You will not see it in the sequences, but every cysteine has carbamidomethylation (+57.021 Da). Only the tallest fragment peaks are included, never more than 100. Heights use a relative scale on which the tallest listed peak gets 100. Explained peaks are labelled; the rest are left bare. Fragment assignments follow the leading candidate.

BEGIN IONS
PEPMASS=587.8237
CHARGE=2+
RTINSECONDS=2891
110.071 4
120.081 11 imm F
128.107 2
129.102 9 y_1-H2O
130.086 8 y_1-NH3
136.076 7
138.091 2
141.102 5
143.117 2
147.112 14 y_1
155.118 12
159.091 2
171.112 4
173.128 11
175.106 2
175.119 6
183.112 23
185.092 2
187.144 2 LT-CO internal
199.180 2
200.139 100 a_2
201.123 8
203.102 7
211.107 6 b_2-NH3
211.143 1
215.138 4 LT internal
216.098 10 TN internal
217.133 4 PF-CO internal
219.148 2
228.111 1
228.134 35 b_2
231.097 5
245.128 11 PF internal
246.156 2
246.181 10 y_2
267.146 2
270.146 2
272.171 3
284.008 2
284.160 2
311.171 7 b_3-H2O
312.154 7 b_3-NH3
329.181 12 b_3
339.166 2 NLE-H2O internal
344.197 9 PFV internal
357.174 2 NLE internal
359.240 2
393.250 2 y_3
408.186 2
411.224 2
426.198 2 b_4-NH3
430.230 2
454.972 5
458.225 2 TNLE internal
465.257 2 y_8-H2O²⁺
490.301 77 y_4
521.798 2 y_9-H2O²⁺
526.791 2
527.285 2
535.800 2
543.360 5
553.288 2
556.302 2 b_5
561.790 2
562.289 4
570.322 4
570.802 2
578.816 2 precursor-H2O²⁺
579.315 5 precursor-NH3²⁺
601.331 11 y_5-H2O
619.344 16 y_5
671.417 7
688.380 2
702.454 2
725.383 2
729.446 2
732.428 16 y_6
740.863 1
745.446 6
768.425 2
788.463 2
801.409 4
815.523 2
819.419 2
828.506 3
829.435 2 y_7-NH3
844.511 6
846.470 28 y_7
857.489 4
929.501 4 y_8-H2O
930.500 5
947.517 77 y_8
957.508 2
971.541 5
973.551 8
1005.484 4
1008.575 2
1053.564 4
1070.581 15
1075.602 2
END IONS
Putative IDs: {"NLTNLEPFVK": "secure, 99%"}
Mods: none; Monoisotopic mass: 1173.6394 Da; Matched intensity: 67%; Taxon: Homo sapiens; Neutral mass: 1173.633 Da; Stretches of unproven order: N1-L2

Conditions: The sample is from Homo sapiens. Peptides were fragmented with HCD.